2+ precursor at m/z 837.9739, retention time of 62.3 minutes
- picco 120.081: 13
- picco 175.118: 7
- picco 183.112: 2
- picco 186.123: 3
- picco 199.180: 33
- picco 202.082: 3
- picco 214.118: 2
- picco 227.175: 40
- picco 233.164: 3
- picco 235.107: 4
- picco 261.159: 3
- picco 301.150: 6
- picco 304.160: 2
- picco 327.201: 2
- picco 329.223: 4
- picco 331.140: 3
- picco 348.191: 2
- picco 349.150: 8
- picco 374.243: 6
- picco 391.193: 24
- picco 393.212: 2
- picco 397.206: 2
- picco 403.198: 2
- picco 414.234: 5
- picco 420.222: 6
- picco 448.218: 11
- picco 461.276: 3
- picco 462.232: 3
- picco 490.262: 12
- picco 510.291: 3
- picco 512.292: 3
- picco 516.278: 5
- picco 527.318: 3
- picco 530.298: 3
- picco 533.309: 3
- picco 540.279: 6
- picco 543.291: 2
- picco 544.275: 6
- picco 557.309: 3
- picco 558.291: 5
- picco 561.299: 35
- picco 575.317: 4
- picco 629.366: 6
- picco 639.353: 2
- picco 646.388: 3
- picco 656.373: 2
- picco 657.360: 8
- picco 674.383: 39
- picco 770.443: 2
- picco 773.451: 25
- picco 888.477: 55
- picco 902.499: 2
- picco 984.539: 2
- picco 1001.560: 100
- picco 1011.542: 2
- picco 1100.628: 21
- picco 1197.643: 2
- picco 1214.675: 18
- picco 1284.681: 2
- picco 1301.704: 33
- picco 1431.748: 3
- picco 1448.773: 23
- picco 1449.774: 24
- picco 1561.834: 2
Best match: ILFSNVLDVLAVSER
Estimated probability: 0.99
Mods: none
Chemical formula: C76H127N19O23
Precursor mass error: -1.2 ppm
Matched intensity: 92%
Backbone bonds with an ion: 13 of 14
Source protein: Ephexin-1 (NGEF, Q8N5V2)
Location: 316-330
Precursor neutral mass: 1673.933 Da
Assignments:
m/z 120.081: imm(F)
m/z 175.118: y1
m/z 186.123: internal NV-CO
m/z 199.180: a2
m/z 202.082: internal SN
m/z 214.118: internal NV
m/z 227.175: b2
m/z 233.164: internal LF-CO
m/z 235.107: internal FS
m/z 261.159: internal LF
m/z 301.150: internal SNV
m/z 304.160: y2
m/z 327.201: internal NVL
m/z 331.140: internal FSN-H2O
m/z 348.191: internal LFS
m/z 349.150: internal FSN
m/z 374.243: b3
m/z 391.193: y3
m/z 414.234: internal SNVL
m/z 448.218: internal FSNV
m/z 461.276: b4
m/z 462.232: internal LFSN
m/z 490.262: y4
m/z 543.291: y5-H2O
m/z 544.275: y5-NH3
m/z 557.309: b5-H2O
m/z 558.291: b5-NH3
m/z 561.299: y5
m/z 575.317: b5
m/z 646.388: a6
m/z 656.373: b6-H2O
m/z 657.360: b6-NH3
m/z 674.383: b6
m/z 770.443: b7-NH3
m/z 773.451: y7
m/z 888.477: y8
m/z 902.499: b8
m/z 984.539: b9-NH3
m/z 1001.560: b9
m/z 1100.628: y10
m/z 1197.643: y11-NH3
m/z 1214.675: y11
m/z 1284.681: y12-NH3
m/z 1301.704: y12
m/z 1431.748: y13-NH3
m/z 1448.773: y13
m/z 1449.774: y13 13C

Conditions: Taxon: Homo sapiens. Fragmentation = HCD.